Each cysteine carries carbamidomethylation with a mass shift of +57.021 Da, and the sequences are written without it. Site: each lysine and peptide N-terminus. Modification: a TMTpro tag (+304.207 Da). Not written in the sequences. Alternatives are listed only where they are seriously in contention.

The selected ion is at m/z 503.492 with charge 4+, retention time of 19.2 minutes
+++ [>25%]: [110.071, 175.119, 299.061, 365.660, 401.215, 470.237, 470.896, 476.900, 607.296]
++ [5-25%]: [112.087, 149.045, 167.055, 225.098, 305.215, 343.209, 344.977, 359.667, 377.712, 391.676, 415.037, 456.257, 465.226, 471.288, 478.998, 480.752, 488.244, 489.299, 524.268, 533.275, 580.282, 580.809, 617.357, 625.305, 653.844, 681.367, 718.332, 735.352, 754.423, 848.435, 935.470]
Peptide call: PSQHSHSIQHS[+79.9663]PER, probability 98%
Molecular formula: C75[13C]7H129N26[15N]2O29P | Theoretical neutral mass: 2009.9393 Da | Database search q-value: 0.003 | Measured neutral mass: 2009.939 Da | Specificity: one end was not made by the enzyme | Stretches of unproven order: P1-S2, S5-S7, I8-Q9, H10-S11, P12-E13
Annotated peaks: y1 (175.12); y3 (401.22); b2 (489.30); b3 (617.36); b4 (754.42); b4^2 (377.71); b7^2 (533.28); b9^2 (653.84); y4-H3PO4 (470.24); y5-H3PO4 (607.30); y6-H3PO4 (735.35); y7-H3PO4 (848.44); y8-H3PO4 (935.47); y10-H3PO4^2 (580.28); b2-H2O (471.29); b6-H2O^2 (480.75); b7-H2O^2 (524.27); b8-H2O^2 (580.81); precursor-H3PO4^4 (479.00); int(HS) (225.10); H immonium (110.07); R-NH3 immonium (112.09); tag ion (305.22)

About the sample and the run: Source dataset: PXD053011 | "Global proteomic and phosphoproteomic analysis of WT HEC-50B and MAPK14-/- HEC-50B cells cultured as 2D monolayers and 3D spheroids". organism=Homo sapiens. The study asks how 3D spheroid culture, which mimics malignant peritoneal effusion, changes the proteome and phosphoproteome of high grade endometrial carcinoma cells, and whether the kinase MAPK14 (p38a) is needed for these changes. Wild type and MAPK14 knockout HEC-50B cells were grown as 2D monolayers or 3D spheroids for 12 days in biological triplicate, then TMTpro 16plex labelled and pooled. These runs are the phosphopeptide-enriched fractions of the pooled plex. Sample conditions: strain: HEC-50B; material: cells; time: 12 days culture; extract: phosphopeptides (Fe-NTA enrichment); mixed conditions: wild type and MAPK14 knockout, 2D monolayer and 3D spheroid; fraction: 1. The peptides come from proteins digested with trypsin. Measured on Orbitrap Exploris 480 (HCD).